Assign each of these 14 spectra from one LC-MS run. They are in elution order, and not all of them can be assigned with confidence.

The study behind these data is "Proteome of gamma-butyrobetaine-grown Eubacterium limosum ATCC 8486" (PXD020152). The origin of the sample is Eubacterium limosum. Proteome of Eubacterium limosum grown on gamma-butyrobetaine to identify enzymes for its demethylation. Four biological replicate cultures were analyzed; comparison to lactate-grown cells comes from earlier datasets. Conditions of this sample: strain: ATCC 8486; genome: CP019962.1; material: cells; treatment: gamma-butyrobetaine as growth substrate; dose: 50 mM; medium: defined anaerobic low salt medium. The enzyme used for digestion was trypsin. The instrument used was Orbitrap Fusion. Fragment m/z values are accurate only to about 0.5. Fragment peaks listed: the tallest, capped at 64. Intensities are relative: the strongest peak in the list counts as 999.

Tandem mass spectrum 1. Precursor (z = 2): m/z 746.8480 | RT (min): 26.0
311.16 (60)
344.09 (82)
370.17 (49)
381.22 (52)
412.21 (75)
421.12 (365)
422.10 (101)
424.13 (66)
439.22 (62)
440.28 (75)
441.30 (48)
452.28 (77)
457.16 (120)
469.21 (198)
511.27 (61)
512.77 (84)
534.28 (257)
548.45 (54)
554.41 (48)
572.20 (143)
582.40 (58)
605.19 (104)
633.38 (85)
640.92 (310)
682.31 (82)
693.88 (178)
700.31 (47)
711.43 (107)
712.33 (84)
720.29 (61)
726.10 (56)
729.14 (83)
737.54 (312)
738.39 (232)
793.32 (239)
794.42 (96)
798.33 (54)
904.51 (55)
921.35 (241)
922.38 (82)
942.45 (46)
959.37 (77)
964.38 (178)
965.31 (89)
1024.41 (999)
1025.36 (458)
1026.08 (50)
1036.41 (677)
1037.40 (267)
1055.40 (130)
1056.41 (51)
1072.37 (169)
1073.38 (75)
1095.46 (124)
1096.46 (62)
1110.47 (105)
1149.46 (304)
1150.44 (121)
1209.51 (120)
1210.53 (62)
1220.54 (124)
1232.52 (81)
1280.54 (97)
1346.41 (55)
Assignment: TGNALDQC(+57.02)VIC(+57.02)GGK
Chance of being right: 99%
Stretches of unproven order: T1-N3
Assignments: 344.09: b4, 421.12: y4, 422.10: y4 13C, 439.22: b5-H2O, 440.28: b5-NH3, 457.16: b5, 534.28: y5, 572.20: b6, 633.38: y6, 682.31: b7-H2O, 700.31: b7, 737.54: p-H2O^2, 793.32: y7, 794.42: y7 13C, 921.35: y8, 922.38: y8 13C, 942.45: b9-NH3, 959.37: b9, 1036.41: y9, 1037.40: y9 13C, 1055.40: b10-NH3, 1056.41: b10-NH3 13C, 1072.37: b10, 1073.38: b10 13C, 1149.46: y10, 1150.44: y10 13C, 1220.54: y11, 1232.52: b11, 1346.41: b13

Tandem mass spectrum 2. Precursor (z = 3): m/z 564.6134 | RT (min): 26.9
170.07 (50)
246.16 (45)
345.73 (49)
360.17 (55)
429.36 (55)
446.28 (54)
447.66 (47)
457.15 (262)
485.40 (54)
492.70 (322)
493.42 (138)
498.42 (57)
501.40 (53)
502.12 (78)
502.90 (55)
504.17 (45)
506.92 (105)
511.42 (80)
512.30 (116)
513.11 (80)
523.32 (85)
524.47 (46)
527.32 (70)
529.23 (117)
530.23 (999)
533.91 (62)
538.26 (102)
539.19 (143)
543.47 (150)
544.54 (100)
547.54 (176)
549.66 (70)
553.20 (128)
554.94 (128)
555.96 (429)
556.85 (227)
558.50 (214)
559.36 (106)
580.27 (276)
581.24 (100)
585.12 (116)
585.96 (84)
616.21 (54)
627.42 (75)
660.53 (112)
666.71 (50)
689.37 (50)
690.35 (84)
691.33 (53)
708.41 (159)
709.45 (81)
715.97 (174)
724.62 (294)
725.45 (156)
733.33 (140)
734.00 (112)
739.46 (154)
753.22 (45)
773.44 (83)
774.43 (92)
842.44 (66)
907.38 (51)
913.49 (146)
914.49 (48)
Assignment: VGLNEEEAAAQGYNVK
Chance of being right: 90%
Stretches of unproven order: V1-A8
Assignments: 246.16: y2, 360.17: y3, 457.15: b9^2, 492.70: b10^2, 523.32: y4, 580.27: y5, 581.24: y5 13C, 690.35: y6-H2O, 708.41: y6, 709.45: y6 13C, 773.44: b15^2, 842.44: b8, 913.49: b9, 914.49: b9 13C

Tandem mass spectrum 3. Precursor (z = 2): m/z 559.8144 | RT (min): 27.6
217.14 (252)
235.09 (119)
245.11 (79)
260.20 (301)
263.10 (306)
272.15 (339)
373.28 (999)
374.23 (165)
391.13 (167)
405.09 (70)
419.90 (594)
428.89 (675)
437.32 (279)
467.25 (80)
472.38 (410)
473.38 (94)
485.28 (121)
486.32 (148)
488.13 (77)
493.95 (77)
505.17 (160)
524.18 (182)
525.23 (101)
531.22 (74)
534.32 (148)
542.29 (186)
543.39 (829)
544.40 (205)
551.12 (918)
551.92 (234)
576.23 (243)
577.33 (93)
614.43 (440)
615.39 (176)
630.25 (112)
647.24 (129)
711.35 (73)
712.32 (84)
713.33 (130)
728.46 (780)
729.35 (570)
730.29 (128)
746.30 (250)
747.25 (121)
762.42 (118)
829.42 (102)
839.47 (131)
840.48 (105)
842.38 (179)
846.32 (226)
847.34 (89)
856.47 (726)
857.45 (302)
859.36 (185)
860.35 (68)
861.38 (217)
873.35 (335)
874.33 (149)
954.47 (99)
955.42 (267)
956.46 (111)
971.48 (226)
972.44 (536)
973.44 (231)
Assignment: FDQNAAVLIK
Chance of being right: 99%
Stretches of unproven order: none
Assignments: 235.09: a2, 245.11: b2-H2O, 260.20: y2, 263.10: b2, 272.15: y5^2, 373.28: y3, 374.23: y3 13C, 391.13: b3, 428.89: y8^2, 472.38: y4, 473.38: y4 13C, 486.32: y9^2, 488.13: b4-NH3, 505.17: b4, 543.39: y5, 544.40: y5 13C, 551.12: p-H2O^2, 576.23: b5, 577.33: b5 13C, 614.43: y6, 615.39: y6 13C, 630.25: b6-NH3, 647.24: b6, 711.35: y7-NH3, 728.46: y7, 746.30: b7, 747.25: b7 13C, 839.47: y8-NH3, 842.38: b8-NH3, 856.47: y8, 857.45: y8 13C, 859.36: b8, 860.35: b8 13C, 954.47: b9-H2O or y9-NH3, 955.42: b9-NH3, 956.46: b9-NH3 13C, 971.48: y9, 972.44: b9, 973.44: b9 13C

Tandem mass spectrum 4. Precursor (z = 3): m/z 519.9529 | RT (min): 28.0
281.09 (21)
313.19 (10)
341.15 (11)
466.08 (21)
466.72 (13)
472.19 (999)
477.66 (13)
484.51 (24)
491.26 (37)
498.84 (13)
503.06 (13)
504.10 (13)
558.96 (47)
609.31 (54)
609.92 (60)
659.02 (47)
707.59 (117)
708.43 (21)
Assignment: SGPVTPWGKPALGYK
Chance of being right: 90%
Stretches of unproven order: P6-K15
Assignments: 472.19: y13^3, 491.26: y14^3, 558.96: y10^2, 609.31: y11^2, 659.02: y12^2, 707.59: y13^2

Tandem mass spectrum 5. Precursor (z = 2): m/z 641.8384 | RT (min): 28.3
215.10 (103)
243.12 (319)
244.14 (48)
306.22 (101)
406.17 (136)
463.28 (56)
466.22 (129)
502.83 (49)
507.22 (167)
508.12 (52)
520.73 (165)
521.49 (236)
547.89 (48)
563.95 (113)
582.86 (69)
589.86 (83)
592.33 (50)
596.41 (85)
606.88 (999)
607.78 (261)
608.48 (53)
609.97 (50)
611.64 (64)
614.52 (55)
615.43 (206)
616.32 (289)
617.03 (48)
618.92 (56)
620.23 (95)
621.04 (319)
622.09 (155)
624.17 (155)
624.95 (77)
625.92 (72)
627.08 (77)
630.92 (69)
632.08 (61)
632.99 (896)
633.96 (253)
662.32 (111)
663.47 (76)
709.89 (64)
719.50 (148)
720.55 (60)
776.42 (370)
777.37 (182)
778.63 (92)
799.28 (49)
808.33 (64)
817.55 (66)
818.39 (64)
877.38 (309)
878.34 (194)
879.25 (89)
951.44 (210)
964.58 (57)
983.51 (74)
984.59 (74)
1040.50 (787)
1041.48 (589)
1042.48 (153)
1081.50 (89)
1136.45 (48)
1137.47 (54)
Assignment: IEYTGGPVTFAK
Chance of being right: 99%
Stretches of unproven order: I1-E2, P7-V8, T9-A11
Assignments: 215.10: a2, 243.12: b2, 406.17: b3, 466.22: y4, 507.22: b4, 508.12: b4 13C, 520.73: y10^2, 632.99: p-H2O^2, 662.32: y6, 719.50: y7, 720.55: y7 13C, 776.42: y8, 777.37: y8 13C, 799.28: b8-H2O, 877.38: y9, 878.34: y9 13C, 1040.50: y10, 1041.48: y10 13C, 1136.45: b11

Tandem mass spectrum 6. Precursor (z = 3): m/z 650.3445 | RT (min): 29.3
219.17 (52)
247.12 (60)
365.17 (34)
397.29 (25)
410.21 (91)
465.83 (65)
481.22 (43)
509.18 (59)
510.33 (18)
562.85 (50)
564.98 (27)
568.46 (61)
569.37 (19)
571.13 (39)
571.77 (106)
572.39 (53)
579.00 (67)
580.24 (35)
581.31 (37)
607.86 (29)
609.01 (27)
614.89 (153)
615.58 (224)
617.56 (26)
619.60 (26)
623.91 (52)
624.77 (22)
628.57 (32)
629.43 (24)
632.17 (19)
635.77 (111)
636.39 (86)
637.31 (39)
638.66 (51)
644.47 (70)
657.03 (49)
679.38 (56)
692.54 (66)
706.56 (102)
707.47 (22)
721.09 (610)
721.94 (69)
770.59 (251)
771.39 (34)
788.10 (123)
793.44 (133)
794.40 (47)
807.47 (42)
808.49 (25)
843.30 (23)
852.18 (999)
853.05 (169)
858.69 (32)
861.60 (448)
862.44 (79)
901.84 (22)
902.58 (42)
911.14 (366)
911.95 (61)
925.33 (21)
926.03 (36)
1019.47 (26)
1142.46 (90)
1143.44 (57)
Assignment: unidentified

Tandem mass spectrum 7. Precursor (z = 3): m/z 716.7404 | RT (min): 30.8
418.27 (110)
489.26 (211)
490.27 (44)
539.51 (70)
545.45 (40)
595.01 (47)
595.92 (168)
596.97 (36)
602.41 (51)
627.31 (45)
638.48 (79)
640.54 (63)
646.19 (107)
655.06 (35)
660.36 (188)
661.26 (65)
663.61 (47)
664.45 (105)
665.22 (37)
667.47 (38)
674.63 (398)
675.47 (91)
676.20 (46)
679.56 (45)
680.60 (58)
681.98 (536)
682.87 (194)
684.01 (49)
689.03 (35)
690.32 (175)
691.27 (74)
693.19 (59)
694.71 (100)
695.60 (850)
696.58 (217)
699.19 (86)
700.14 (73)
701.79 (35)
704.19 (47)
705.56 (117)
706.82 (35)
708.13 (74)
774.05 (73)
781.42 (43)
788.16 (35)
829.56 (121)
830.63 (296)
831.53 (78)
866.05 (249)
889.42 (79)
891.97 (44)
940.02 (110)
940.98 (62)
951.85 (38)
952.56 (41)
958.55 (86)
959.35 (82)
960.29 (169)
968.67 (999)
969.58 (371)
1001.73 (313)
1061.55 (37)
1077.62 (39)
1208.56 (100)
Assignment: VLGPVRPETQLELNIADGVK
Chance of being right: 99%
Stretches of unproven order: V1-L2, P4-Q10, L13-N14, D17-V19
Assignments: 418.27: y4, 489.26: y5, 490.27: y5 13C, 539.51: b10^2, 595.92: b11^2, 602.41: y6, 646.19: y18^3, 660.36: b12^2, 774.05: b14^2, 829.56: y8, 830.63: b15^2 or b8-H2O, 866.05: b16^2, 940.02: y17^2, 958.55: y9, 968.67: y18^2, 1001.73: b19^2, 1077.62: b10

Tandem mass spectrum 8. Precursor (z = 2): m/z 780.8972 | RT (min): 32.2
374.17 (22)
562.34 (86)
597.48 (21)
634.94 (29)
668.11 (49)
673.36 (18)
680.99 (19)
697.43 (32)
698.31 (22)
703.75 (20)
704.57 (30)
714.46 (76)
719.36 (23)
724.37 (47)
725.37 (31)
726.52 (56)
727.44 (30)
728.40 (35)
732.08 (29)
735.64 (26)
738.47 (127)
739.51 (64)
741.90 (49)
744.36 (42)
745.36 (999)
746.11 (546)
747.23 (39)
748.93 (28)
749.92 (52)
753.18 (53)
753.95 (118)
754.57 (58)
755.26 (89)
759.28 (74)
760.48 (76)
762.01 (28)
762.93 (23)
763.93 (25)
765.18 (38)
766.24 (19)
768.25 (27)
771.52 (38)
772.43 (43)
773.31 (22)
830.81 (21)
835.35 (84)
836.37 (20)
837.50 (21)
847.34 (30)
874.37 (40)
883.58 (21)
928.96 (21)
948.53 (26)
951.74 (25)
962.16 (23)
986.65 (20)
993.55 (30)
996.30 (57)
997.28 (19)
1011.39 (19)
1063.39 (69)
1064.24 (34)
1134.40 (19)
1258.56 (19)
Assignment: ILEAADLC(+57.02)IC(+57.02)VGAR
Chance of being right: 90%
Stretches of unproven order: I1-A5, C8-I9, C10-V11, G12-R14
Assignments: 562.34: y5, 726.52: b7, 727.44: b7 13C, 835.35: y7, 836.37: y7 13C, 948.53: y8, 1063.39: y9, 1064.24: y9 13C, 1258.56: b11

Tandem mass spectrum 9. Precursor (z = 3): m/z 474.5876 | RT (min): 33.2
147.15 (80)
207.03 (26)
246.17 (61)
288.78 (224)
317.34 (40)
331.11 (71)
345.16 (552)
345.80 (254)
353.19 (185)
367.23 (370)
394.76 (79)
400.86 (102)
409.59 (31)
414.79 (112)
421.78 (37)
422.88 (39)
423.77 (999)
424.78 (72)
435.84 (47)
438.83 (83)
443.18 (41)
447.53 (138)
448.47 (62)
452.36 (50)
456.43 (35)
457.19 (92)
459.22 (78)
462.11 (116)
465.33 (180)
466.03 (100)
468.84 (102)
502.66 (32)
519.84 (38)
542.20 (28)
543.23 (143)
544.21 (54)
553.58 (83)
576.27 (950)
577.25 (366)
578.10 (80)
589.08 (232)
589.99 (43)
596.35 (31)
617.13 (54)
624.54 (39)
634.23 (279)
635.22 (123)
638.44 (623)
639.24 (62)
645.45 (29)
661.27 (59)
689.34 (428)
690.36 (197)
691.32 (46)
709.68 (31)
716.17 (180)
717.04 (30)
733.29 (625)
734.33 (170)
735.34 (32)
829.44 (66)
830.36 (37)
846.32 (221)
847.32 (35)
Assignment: YANIGDVIVC(+57.02)AVK
Chance of being right: 99%
Stretches of unproven order: Y1-I4, V9-C10
Assignments: 147.15: y1, 207.03: a2, 246.17: y2, 288.78: y5^2, 331.11: b3-H2O, 345.16: y6^2, 367.23: b7^2, 394.76: y7^2, 414.79: b8-H2O^2, 423.77: b8^2, 452.36: y8^2, 459.22: y4-H2O, 462.11: b4, 468.84: p-H2O^3, 553.58: b10^2, 576.27: y5, 577.25: y5 13C, 589.08: b11^2, 634.23: b6, 635.22: b6 13C, 638.44: b12^2, 689.34: y6, 690.36: y6 13C, 733.29: b7, 734.33: b7 13C, 846.32: b8, 847.32: b8 13C

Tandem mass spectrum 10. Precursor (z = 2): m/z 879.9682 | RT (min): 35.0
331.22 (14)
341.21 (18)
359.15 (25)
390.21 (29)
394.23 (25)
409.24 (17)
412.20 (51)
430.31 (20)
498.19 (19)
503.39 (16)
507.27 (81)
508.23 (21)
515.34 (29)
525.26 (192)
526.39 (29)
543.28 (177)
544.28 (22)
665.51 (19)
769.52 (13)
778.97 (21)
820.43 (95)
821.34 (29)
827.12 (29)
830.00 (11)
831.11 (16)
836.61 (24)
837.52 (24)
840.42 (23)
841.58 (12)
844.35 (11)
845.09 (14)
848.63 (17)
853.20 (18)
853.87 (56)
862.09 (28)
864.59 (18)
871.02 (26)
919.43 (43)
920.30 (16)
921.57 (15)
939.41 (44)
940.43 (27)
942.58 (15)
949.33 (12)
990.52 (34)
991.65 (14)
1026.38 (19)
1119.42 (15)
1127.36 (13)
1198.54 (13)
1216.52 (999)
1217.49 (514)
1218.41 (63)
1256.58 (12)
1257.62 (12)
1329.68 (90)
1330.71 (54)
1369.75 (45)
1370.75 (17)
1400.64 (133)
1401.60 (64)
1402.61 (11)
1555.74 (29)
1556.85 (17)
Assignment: TTGVALPEAVSTEIWGK
Chance of being right: 99%
Stretches of unproven order: G3-V4, P7-E8, S11-E13, G16-K17
Assignments: 359.15: b4, 390.21: y3, 412.20: b5-H2O, 430.31: b5, 515.34: a6, 525.26: b6-H2O, 526.39: b6-H2O 13C, 543.28: b6, 544.28: b6 13C, 778.97: y15^2, 820.43: y7, 821.34: y7 13C, 840.42: b9, 841.58: b9 13C, 871.02: p-H2O^2, 919.43: y8, 920.30: y8 13C, 939.41: b10, 940.43: b10 13C, 990.52: y9, 991.65: y9 13C, 1216.52: y11, 1217.49: y11 13C, 1256.58: b13, 1257.62: b13 13C, 1329.68: y12, 1330.71: y12 13C, 1369.75: b14, 1370.75: b14 13C, 1400.64: y13, 1401.60: y13 13C, 1555.74: b15

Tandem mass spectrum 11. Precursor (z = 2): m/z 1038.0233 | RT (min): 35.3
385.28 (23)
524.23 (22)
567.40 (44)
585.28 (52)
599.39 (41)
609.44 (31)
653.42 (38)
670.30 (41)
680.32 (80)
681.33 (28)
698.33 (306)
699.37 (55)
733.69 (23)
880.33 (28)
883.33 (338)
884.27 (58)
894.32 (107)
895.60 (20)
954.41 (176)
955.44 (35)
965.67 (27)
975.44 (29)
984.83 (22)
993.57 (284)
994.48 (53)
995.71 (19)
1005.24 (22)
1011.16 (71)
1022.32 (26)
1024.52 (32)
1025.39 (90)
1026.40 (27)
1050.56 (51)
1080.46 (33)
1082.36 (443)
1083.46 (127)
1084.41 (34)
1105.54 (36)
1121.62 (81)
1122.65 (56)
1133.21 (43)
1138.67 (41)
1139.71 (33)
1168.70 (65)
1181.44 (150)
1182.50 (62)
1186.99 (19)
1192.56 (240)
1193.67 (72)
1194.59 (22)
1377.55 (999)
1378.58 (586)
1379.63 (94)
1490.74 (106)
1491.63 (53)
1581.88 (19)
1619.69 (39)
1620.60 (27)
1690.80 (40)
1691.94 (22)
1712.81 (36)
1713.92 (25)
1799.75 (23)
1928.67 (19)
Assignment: GVDIAELPVVGAAPEYMSEK
Chance of being right: 99%
Stretches of unproven order: G1-I4, P8-V9, P14-Y16, E19-K20
Assignments: 385.28: b4, 585.28: b6, 670.30: a7, 680.32: b7-H2O, 698.33: b7, 699.37: b7 13C, 883.33: y7, 884.27: y7 13C, 894.32: b9, 954.41: y8, 955.44: y8 13C, 975.44: b10-H2O, 993.57: b10, 994.48: b10 13C, 1025.39: y9, 1026.40: y9 13C, 1050.56: b11, 1082.36: y10, 1083.46: y10 13C, 1121.62: b12, 1122.65: b12 13C, 1181.44: y11, 1182.50: y11 13C, 1192.56: b13, 1193.67: b13 13C, 1377.55: y13, 1378.58: y13 13C, 1490.74: y14, 1491.63: y14 13C, 1581.88: b16, 1619.69: y15, 1620.60: y15 13C, 1690.80: y16, 1691.94: y16 13C, 1712.81: b17, 1713.92: b17 13C, 1799.75: b18

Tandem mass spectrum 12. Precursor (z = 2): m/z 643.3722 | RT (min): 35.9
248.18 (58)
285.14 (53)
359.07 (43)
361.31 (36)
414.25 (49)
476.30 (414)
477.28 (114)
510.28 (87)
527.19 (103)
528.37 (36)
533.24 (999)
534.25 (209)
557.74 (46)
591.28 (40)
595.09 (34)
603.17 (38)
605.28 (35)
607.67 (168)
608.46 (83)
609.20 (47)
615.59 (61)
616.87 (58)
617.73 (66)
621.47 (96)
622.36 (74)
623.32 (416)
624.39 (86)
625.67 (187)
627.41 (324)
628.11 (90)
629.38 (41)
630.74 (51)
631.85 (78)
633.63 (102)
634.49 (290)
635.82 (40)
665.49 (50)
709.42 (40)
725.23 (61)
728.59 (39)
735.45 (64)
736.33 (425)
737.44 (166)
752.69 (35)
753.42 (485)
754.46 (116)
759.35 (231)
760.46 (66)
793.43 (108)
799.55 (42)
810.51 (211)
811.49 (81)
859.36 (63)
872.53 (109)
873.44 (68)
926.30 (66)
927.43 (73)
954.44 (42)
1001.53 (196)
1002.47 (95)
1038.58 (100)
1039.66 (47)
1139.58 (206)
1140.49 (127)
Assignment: GNIELLLGDITK
Chance of being right: 99%
Stretches of unproven order: G1-I3
Assignments: 248.18: y2, 285.14: b3, 361.31: y3, 414.25: b4, 476.30: y4, 477.28: y4 13C, 510.28: b5-NH3, 527.19: b5, 528.37: b5 13C, 533.24: y5, 534.25: y5 13C, 623.32: b6-NH3, 624.39: b6-NH3 13C, 629.38: y6-NH3, 634.49: p-H2O^2, 735.45: b7-H2O, 736.33: b7-NH3, 737.44: b7-NH3 13C, 753.42: b7, 754.46: b7 13C, 759.35: y7, 760.46: y7 13C, 793.43: b8-NH3, 810.51: b8, 811.49: b8 13C, 872.53: y8, 873.44: y8 13C, 1001.53: y9, 1002.47: y9 13C, 1038.58: b10, 1039.66: b10 13C, 1139.58: b11, 1140.49: b11 13C

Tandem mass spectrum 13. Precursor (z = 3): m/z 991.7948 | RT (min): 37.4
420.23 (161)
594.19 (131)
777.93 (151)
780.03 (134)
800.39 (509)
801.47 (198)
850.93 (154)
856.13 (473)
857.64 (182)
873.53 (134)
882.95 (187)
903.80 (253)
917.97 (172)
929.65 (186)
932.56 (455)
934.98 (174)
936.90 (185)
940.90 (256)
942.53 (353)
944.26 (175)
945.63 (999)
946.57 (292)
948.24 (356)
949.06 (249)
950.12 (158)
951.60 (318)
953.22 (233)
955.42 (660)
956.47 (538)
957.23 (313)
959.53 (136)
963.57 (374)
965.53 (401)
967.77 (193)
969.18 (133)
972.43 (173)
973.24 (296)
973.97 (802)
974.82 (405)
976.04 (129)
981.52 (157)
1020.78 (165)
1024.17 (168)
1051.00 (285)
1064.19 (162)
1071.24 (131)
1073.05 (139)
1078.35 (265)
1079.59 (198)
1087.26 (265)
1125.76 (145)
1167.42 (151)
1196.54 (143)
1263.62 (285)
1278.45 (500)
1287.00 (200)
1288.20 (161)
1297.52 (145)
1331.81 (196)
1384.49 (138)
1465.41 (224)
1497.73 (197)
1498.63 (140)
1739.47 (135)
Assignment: YMAAELEGGEAMMLNVNADYPVALGDTK
Chance of being right: 90%
Stretches of unproven order: Y1-M13, N15-V16, N17-A18, P21-L24, G25-K28
Assignments: 420.23: y4, 800.39: y8, 801.47: y8 13C, 856.13: b16^2, 903.80: b17-H2O^2, 948.24: b18^2, 963.57: y9, 1078.35: y10, 1087.26: b20^2, 1263.62: y12, 1384.49: b13, 1497.73: b14, 1498.63: b14 13C

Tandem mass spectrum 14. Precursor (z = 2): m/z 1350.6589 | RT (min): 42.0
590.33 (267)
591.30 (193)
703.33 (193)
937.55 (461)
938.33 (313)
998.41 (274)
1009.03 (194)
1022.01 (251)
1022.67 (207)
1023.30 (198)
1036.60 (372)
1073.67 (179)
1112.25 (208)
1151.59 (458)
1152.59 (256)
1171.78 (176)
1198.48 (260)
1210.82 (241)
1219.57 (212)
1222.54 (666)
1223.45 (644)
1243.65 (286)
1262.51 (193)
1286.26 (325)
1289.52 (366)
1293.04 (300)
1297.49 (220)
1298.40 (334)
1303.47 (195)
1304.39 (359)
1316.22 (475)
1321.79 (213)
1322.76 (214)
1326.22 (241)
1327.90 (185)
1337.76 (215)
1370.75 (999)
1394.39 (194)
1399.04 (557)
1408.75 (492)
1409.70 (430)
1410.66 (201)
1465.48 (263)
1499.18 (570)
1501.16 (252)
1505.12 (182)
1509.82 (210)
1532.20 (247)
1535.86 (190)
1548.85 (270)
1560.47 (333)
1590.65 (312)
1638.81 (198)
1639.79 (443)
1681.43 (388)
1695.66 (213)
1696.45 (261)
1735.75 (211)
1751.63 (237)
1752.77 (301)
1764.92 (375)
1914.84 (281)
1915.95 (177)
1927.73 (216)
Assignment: GWVDVNDYLETSVADVYAIGDVTAK
Chance of being right: 99%
Stretches of unproven order: G1-D7, Y8-L9, Y17-A18, G20-K25
Assignments: 590.33: y6, 703.33: y7, 937.55: y9, 1036.60: y10, 1151.59: y11, 1152.59: y11 13C, 1222.54: y12, 1223.45: y12 13C, 1321.79: y13, 1408.75: y14, 1409.70: y14 13C, 1509.82: y15, 1638.81: y16, 1914.84: y18, 1915.95: y18 13C